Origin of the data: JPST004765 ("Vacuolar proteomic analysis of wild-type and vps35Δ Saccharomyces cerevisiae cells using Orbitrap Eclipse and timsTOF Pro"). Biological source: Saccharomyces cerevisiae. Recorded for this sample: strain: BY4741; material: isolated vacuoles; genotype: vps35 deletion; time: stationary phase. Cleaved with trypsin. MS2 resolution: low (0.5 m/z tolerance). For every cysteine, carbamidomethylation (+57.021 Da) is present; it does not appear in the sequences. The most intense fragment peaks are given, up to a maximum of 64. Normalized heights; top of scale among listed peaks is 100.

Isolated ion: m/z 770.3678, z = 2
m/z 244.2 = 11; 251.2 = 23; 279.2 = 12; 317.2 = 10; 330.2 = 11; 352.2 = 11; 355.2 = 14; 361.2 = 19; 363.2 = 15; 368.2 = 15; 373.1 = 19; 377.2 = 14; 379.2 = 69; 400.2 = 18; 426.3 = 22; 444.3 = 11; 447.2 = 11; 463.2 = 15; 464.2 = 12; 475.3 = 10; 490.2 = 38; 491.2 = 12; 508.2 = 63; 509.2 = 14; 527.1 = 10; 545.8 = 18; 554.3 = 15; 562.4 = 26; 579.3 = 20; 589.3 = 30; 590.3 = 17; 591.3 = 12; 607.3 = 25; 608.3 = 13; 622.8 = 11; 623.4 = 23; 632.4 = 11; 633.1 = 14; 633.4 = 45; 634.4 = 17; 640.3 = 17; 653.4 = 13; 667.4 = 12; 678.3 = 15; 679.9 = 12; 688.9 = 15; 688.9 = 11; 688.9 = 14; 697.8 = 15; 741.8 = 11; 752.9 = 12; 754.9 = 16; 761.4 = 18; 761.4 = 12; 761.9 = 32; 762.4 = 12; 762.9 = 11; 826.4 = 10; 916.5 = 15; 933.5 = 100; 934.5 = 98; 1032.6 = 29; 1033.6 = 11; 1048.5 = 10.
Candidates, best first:
  YNTEVN[Deamidated]GQASITNK (probable)
  YNTEVNGQ[Deamidated]ASITNK (unlikely)
Molecular formula: C64H102N18O26
Precursor mass error: -0.1 ppm
Explained intensity: 45%
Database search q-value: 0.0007
Protein's organism: Saccharomyces cerevisiae
Observed mass: 1538.721 Da
Assigned peaks, taking the likeliest candidate:
m/z 244.2 = 11 <y2-NH3>; 251.2 = 23 <unknown>; 279.2 = 12 <unknown>; 317.2 = 10 <unknown>; 330.2 = 11 <unknown>; 352.2 = 11 <unknown>; 355.2 = 14 <unknown>; 361.2 = 19 <b3-H2O>; 363.2 = 15 <unknown>; 368.2 = 15 <unknown>; 373.1 = 19 <unknown>; 377.2 = 14 <unknown>; 379.2 = 69 <b3>; 400.2 = 18 <unknown>; 426.3 = 22 <unknown>; 444.3 = 11 <unknown>; 447.2 = 11 <unknown>; 463.2 = 15 <unknown>; 464.2 = 12 <unknown>; 475.3 = 10 <y4>; 490.2 = 38 <b4-H2O>; 491.2 = 12 <unknown>; 508.2 = 63 <b4>; 509.2 = 14 <b4 iso1>; 527.1 = 10 <unknown>; 545.8 = 18 <unknown>; 554.3 = 15 <unknown>; 562.4 = 26 <y5>; 579.3 = 20 <a5>; 589.3 = 30 <b5-H2O>; 590.3 = 17 <unknown>; 591.3 = 12 <unknown>; 607.3 = 25 <b5>; 608.3 = 13 <b5 iso1>; 622.8 = 11 <unknown>; 623.4 = 23 <unknown>; 632.4 = 11 <unknown>; 633.1 = 14 <unknown>; 633.4 = 45 <y6>; 634.4 = 17 <y6 iso1>; 640.3 = 17 <unknown>; 653.4 = 13 <unknown>; 667.4 = 12 <unknown>; 678.3 = 15 <unknown>; 679.9 = 12 <unknown>; 688.9 = 15 <y13++>; 688.9 = 11 <unknown>; 688.9 = 14 <unknown>; 697.8 = 15 <unknown>; 741.8 = 11 <unknown>; 752.9 = 12 <unknown>; 754.9 = 16 <unknown>; 761.4 = 18 <unknown>; 761.4 = 12 <unknown>; 761.9 = 32 <unknown>; 762.4 = 12 <unknown>; 762.9 = 11 <unknown>; 826.4 = 10 <unknown>; 916.5 = 15 <y9-NH3>; 933.5 = 100 <y9>; 934.5 = 98 <unknown>; 1032.6 = 29 <y10>; 1033.6 = 11 <y10 iso1>; 1048.5 = 10 <b10-NH3>.